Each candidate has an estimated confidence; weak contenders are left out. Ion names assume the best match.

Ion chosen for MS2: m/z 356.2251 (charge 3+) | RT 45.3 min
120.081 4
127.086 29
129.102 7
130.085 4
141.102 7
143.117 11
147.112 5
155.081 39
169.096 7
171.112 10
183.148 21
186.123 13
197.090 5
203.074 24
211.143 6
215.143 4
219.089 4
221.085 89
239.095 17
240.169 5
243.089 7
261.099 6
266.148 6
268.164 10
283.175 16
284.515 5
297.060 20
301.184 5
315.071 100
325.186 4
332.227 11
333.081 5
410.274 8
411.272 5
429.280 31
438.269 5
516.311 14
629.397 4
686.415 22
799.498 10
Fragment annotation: [(147.112, "y1 +K"), (332.227, "y2 +K[Carbamidomethyl]"), (429.280, "y3 +P"), (215.143, "y3(2+)"), (516.311, "y4 +S"), (629.397, "y5 +L"), (686.415, "y6 +G"), (799.498, "y7 +L"), (171.112, "b2 +IG"), (268.164, "b3 +P"), (438.269, "b5 +LG"), (129.102, "y1-18"), (130.085, "y1-17"), (411.272, "y3-18"), (143.117, "a2"), (240.169, "a3"), (410.274, "a5"), (325.186, "int(GPLG)")]
Sequences that fit: {"IGPLGLSPK[Carbamidomethyl]K": "90%"}
Elemental formula: C49H87N13O13; Calculated monoisotopic mass: 1065.6546 Da; Matched intensity: 28%; Bond coverage: 8 of 9; Precursor neutral mass: 1065.653 Da; Residues the ladder does not order: I1-G2

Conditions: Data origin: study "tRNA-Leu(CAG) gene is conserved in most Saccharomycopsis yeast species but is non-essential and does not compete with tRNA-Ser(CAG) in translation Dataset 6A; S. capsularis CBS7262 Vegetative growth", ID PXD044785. The sample was sourced from Saccharomycopsis capsularis. The sample: strain: CBS7262; material: cells; time: vegetative growth, 3 days; medium: YPD agar. Digestion was done with trypsin. Mass spectrometer Q Exactive, fragmentation HCD.